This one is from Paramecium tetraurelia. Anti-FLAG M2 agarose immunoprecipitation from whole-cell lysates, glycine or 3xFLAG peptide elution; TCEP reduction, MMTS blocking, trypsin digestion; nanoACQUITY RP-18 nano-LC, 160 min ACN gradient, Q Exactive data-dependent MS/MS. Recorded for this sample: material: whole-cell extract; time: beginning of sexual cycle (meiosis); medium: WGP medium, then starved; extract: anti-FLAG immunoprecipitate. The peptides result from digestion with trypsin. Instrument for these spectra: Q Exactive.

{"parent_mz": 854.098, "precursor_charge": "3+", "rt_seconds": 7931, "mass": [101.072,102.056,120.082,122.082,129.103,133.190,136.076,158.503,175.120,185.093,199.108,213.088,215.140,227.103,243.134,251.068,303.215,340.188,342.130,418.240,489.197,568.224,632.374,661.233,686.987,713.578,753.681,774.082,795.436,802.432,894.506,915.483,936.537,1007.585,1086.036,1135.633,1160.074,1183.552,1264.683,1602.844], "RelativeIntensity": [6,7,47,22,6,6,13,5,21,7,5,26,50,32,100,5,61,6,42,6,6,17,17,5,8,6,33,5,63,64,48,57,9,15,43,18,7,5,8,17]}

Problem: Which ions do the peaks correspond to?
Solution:
m/z 101.07: Q immonium
m/z 102.06: E immonium
m/z 120.08: F immonium
m/z 136.08: Y immonium
m/z 175.12: y1
m/z 185.09: internal PD-CO
m/z 199.11: internal EP-CO
m/z 213.09: internal PD
m/z 215.14: a2
m/z 227.10: internal EP
m/z 243.13: b2
m/z 303.22: y2
m/z 340.19: internal PEL
m/z 342.13: internal PDE
m/z 418.24: y3
m/z 489.20: internal EFPD
m/z 568.22: internal PDEPE
m/z 632.37: y5
m/z 795.44: y6
m/z 802.43: y13^2+
m/z 894.51: y7
m/z 915.48: y15^2+
m/z 1007.59: y8
m/z 1086.04: y18^2+
m/z 1135.63: y9
m/z 1264.68: y10

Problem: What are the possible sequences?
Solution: LEFPDEPEPELEQLVYTLDKR - very strong

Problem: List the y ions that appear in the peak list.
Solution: y1, y2, y3, y5, y6, y7, y8, y9, y10, y13, y15 and y18.

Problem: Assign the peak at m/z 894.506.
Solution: The peak at m/z 894.506 belongs to y7, i.e. the last 7 residues (VYTLDKR), charge 1+.

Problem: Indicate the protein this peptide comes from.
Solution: Uncharacterized protein (GSPATT00030822001, A0BNR6), residues 546 to 566 (not unique: other genes encoding it, 1).